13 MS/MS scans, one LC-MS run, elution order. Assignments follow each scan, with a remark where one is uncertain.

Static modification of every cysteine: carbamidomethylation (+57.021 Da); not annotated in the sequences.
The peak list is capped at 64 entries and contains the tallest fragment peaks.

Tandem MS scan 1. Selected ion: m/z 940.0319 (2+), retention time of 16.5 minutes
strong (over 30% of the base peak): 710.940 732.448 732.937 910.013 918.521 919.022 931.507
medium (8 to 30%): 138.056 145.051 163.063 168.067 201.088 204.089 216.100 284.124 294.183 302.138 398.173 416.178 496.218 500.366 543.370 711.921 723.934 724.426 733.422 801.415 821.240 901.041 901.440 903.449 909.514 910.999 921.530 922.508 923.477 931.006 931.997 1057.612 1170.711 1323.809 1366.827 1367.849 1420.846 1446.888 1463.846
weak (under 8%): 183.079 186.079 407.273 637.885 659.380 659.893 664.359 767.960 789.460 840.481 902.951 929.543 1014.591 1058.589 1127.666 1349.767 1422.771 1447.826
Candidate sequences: {"EATNPPVIQEEKPK[+43.0058]KK": 0.20, "EATNPPVIQEEKPKK[+43.0058]K": 0.10, "EATNPPVIQEEKPKKK[+43.0058]": 0.10, "something unlisted": 0.60}
Marked peaks, taking the likeliest candidate: 183.079 is b2-H2O, 201.088 is b2, 284.124 is b3-H2O, 302.138 is b3, 398.173 is b4-H2O, 416.178 is b4, 543.370 is y4, 723.934 is y12-NH3++, 732.448 is y12++, 789.460 is y13++, 929.543 is y7, 931.006 is precursor-H2O++, 931.507 is precursor-NH3++, 1057.612 is y8, 1170.711 is y9, 1349.767 is y11-NH3, 1366.827 is y11, 1463.846 is y12

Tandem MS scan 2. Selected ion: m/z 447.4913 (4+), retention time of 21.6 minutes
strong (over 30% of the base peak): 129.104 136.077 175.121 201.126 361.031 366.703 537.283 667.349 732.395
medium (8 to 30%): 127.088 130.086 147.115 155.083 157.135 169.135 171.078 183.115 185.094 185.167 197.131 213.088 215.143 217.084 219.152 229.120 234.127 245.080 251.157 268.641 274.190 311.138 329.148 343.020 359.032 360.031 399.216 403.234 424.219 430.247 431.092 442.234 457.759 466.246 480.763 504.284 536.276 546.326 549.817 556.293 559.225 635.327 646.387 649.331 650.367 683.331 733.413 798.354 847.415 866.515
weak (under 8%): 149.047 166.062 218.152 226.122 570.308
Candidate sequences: {"EAQIATGGVIDPVHSHR": 0.99}
PTMs: none | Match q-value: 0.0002 | Termini: one end was not made by the enzyme
Marked peaks: 175.121 is y1, 268.641 is y4++, 311.138 is b3-H2O, 329.148 is b3, 366.703 is y6++, 399.216 is y3, 424.219 is y7++, 442.234 is b4, 480.763 is y8++, 536.276 is y4, 732.395 is y6, 847.415 is y7

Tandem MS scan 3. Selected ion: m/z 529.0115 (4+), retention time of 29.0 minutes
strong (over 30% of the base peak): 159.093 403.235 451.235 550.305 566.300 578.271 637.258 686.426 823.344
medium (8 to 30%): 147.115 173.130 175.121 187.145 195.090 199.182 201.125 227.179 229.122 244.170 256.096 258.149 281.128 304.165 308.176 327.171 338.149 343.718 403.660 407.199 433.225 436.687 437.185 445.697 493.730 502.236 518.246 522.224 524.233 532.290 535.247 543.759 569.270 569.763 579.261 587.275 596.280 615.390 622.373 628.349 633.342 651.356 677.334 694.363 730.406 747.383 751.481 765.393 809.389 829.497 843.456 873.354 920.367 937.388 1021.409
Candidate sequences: {"QSSHHPTDITSLDQYVER": 0.99}
PTMs: none | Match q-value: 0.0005 | From protein: Endoplasmin (HSP90B1, P14625) | Termini: one end was not made by the enzyme
Marked peaks: 175.121 is y1, 304.165 is y2, 403.235 is y3, 436.687 is b8-H2O++, 437.185 is b8-NH3++, 445.697 is b8++, 493.730 is b9-NH3++, 502.236 is b9++, 543.759 is b10-H2O++, 566.300 is y4, 587.275 is b11-H2O++, 596.280 is b11++, 677.334 is y5-NH3, 694.363 is y5, 809.389 is y6, 873.354 is b8-NH3

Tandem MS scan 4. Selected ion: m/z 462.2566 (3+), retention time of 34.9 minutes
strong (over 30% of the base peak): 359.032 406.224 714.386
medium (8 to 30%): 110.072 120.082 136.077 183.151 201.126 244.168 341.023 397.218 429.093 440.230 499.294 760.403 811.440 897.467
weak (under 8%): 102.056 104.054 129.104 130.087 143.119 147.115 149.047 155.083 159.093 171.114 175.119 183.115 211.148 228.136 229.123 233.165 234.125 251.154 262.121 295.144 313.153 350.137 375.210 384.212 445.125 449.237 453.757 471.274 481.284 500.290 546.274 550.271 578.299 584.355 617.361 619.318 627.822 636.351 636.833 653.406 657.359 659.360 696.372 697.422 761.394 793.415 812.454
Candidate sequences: {"INFIHTLENQR": 0.85, "something unlisted": 0.15}
PTMs: none | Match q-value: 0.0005 | From protein: Plexin-B2 (PLXNB2, O15031) | Termini: one end was not made by the enzyme
Marked peaks: 102.056 is imm. E, 110.072 is imm. H, 120.082 is imm. F, 175.119 is y1, 228.136 is b2, 375.210 is b3, 440.230 is y7-H2O++, 449.237 is y7++, 471.274 is b4-NH3, 546.274 is y4, 627.822 is y10-NH3++, 659.360 is y5, 760.403 is y6, 897.467 is y7

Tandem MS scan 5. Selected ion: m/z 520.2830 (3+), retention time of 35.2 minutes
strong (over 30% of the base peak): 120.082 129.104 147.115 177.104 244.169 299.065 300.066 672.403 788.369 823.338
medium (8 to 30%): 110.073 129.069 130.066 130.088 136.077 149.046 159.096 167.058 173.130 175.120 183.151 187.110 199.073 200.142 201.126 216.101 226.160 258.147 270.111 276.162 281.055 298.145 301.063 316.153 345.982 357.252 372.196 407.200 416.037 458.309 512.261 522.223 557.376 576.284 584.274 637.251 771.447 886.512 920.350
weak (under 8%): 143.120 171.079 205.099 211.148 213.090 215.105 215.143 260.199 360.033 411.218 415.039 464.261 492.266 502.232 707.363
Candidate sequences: {"GFKGEGPDVDVTLPK": 0.99}
PTMs: none | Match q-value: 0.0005 | From protein: Neuroblast differentiation-associated protein AHNAK (AHNAK, Q09666) | Termini: one end was not made by the enzyme
Marked peaks: 120.082 is imm. F, 129.104 is y1-H2O, 130.088 is y1-NH3, 147.115 is y1, 177.104 is a2, 205.099 is b2, 244.169 is y2, 270.111 is int. GPD, 298.145 is int. DVT-H2O, 316.153 is int. DVT, 357.252 is y3, 458.309 is y4, 502.232 is b5-NH3, 557.376 is y5, 576.284 is b6, 672.403 is y6, 788.369 is b8, 886.512 is y8

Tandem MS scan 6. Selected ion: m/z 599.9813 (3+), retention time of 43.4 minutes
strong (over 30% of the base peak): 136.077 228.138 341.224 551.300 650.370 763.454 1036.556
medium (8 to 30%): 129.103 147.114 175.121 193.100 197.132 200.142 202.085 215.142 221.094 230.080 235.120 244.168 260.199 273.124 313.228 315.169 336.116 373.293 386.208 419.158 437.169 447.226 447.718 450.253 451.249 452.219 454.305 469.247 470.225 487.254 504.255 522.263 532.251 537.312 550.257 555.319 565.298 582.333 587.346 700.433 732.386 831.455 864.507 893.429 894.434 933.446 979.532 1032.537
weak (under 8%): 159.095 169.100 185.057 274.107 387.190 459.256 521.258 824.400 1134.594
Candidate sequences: {"DNVPHTPSSYIETLPK": 0.80, "something unlisted": 0.20}
Marked peaks: 129.103 is y1-H2O, 136.077 is imm. Y, 147.114 is y1, 202.085 is a2, 230.080 is b2, 244.168 is y2, 587.346 is y5, 700.433 is y6

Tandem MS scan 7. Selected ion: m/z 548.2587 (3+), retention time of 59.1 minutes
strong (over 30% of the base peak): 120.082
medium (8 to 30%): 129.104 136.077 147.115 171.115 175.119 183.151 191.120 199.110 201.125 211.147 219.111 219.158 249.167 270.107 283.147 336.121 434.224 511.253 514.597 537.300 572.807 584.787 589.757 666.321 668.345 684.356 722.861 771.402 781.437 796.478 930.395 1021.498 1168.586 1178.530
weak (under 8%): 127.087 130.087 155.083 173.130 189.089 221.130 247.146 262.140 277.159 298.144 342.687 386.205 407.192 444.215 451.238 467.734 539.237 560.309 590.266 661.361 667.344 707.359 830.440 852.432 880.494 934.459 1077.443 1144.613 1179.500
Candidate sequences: {"FAFVTFDDHDSVDK": 0.85, "something unlisted": 0.15}
PTMs: none | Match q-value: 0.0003 | Termini: one end was not made by the enzyme
Marked peaks: 120.082 is imm. F, 129.104 is y1-H2O, 130.087 is y1-NH3, 147.115 is y1, 191.120 is a2, 219.111 is b2, 262.140 is y2, 539.237 is y9++, 589.757 is y10++, 930.395 is y8, 1077.443 is y9, 1178.530 is y10

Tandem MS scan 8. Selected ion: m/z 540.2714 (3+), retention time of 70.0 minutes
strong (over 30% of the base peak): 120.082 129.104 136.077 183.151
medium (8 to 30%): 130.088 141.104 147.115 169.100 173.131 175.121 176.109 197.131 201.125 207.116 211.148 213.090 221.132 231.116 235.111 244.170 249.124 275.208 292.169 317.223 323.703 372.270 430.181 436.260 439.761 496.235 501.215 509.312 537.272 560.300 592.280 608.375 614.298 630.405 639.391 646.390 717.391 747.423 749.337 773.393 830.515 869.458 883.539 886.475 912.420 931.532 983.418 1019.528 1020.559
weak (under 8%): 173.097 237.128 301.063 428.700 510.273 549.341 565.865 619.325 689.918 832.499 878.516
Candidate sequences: {"EHYALEDDPLAAFK": 0.90}
PTMs: none | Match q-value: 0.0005 | From protein: Mitochondrial import inner membrane translocase subunit TIM50 (TIMM50, Q3ZCQ8) | Termini: one end was not made by the enzyme
Marked peaks: 120.082 is imm. F, 129.104 is y1-H2O, 130.088 is y1-NH3, 136.077 is imm. Y, 147.115 is y1, 323.703 is y6++, 430.181 is b3, 436.260 is y4, 501.215 is b4, 549.341 is y5, 592.280 is b10++, 614.298 is b5

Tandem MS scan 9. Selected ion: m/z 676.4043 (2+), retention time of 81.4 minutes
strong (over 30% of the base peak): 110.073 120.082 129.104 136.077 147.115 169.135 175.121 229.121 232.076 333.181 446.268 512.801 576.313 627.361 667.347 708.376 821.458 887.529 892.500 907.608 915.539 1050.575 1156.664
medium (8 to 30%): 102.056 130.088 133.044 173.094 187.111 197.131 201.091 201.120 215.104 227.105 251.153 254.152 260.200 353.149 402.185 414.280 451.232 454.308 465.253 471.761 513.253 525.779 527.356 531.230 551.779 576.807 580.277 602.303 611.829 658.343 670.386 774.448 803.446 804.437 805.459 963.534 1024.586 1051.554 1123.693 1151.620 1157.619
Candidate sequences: {"IDSEPALVLGPLK": 0.80, "something unlisted": 0.20}
Marked peaks: 102.056 is imm. E, 129.104 is y1-H2O, 130.088 is y1-NH3, 147.115 is y1, 229.121 is b2, 260.200 is y2, 414.280 is y4, 454.308 is y9++, 527.356 is y5, 907.608 is y9, 1123.693 is y11

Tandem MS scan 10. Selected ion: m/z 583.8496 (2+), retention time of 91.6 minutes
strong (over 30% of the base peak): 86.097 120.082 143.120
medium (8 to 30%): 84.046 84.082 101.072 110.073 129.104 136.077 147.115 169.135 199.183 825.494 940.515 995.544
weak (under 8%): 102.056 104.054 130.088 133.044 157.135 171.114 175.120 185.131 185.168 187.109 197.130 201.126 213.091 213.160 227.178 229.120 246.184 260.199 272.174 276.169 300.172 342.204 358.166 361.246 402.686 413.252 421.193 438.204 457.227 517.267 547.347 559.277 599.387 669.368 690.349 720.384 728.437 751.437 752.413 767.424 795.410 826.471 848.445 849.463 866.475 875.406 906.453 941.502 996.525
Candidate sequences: {"LIDPETLLPR": 0.70, "something unlisted": 0.30}
Marked peaks: 84.046 is imm. E-H2O, 86.097 is imm. L/I, 102.056 is imm. E, 175.120 is y1, 199.183 is a2, 227.178 is b2, 272.174 is y2, 342.204 is b3, 413.252 is y7++, 599.387 is y5, 728.437 is y6, 825.494 is y7, 940.515 is y8

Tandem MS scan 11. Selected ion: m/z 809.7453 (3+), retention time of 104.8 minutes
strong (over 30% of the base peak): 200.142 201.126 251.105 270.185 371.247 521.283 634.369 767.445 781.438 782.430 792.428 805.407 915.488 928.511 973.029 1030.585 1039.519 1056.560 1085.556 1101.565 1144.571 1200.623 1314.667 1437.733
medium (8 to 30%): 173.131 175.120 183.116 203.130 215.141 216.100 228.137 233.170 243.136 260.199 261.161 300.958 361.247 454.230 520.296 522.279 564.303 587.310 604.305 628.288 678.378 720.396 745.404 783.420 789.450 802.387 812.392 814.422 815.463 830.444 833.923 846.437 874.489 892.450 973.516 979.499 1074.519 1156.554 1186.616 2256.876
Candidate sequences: {"GVLSMANAGPNTNGSQFFICTIK": 0.90}
PTMs: only the fixed ones | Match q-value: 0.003 | From protein: Peptidyl-prolyl cis-trans isomerase F, mitochondrial (PPIF, P30405) | Termini: one end was not made by the enzyme
Marked peaks: 260.199 is y2, 270.185 is b3, 361.247 is y3, 521.283 is y4, 634.369 is y5, 781.438 is y6, 805.407 is y14-NH3++, 833.923 is y15-NH3++, 928.511 is y7, 1056.560 is y8, 1200.623 is y10, 1314.667 is y11

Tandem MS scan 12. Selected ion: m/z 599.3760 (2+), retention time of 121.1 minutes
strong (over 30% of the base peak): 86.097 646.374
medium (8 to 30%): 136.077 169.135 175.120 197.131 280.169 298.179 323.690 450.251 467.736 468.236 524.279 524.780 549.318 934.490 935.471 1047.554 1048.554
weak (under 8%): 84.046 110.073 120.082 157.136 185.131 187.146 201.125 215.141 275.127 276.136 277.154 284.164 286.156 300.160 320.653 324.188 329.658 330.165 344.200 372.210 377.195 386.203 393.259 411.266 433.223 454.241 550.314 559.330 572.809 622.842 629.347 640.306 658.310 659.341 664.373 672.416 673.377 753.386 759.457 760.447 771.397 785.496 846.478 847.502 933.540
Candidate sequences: {"IADIILPMLAK": 0.30, "something unlisted": 0.70}
Marked peaks: 86.097 is imm. L/I, 157.136 is a2, 185.131 is b2, 201.125 is y2-NH3, 280.169 is y5++, 300.160 is b3, 393.259 is y7++, 559.330 is y5, 672.416 is y6, 785.496 is y7

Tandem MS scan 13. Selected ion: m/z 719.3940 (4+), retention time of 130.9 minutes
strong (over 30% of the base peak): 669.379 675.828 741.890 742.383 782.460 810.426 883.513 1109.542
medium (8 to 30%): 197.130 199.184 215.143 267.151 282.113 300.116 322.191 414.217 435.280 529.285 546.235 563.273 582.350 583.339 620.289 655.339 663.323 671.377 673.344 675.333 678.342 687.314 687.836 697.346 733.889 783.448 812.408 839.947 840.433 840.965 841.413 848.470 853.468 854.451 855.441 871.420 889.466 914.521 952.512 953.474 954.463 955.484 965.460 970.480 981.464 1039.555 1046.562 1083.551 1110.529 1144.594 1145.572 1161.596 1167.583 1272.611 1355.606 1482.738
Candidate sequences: {"IADLAGNSEVILPVPAFNVINGGSHAGNK": 0.80, "something unlisted": 0.20}
Marked peaks: 655.339 is b7, 741.890 is y15++, 742.383 is b8, 839.947 is y17++, 871.420 is b9, 953.474 is b10-NH3, 954.463 is y10, 970.480 is b10, 1083.551 is b11, 1167.583 is y12, 1482.738 is y15

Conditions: Source organism: Homo sapiens. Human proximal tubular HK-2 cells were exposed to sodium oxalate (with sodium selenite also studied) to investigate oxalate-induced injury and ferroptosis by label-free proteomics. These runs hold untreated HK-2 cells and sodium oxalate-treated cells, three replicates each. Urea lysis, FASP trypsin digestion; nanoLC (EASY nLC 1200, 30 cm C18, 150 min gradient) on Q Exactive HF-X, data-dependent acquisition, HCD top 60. Recorded for this sample: strain: HK-2; material: cells. Enzyme used for proteolysis: trypsin. How were the ions fragmented? By HCD.